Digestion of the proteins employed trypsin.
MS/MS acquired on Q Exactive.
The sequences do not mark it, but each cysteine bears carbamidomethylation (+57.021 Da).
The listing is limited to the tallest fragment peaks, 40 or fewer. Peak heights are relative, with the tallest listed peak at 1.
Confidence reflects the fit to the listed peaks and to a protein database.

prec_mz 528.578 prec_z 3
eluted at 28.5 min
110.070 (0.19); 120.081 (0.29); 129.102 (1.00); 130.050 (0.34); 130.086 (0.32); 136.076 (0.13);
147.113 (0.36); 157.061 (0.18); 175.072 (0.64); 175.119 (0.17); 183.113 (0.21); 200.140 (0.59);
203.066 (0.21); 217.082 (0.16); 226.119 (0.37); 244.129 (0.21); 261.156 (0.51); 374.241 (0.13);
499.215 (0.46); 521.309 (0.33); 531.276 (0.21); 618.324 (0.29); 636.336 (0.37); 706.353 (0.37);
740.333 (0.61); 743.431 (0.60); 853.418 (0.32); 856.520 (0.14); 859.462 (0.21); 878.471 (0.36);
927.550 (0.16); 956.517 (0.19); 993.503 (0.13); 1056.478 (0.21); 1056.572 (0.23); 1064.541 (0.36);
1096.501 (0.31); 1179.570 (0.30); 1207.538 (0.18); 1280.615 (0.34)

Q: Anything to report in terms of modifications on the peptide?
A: No, nothing to report.

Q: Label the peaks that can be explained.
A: y1 +K (147.113), y2 +N (261.156), y3 +I (374.241), y4 +F (521.309), y5 +D (636.336), y7 +NK (878.471), y8 +D (993.503), y9 +A (1064.541), y10 +D (1179.570), y11 +T (1280.615), b2 +DS (203.066), y1-H2O (129.102), y1-NH3 (130.086), y2-NH3 (244.129), y5-H2O (618.324), a2 (175.072), TD internal (217.082), Imm-F (120.081)

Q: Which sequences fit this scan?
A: DSTTDADNKDFINK
Est. probability: 0.99

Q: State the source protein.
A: PTS beta-glucoside transporter subunit EIIBCA (FUT82_07755, A0AAE6ITI3, Treponema phagedenis), residues 452 to 465 (other genes whose proteins hold it: 1).

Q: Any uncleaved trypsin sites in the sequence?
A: The count is 1, after K9.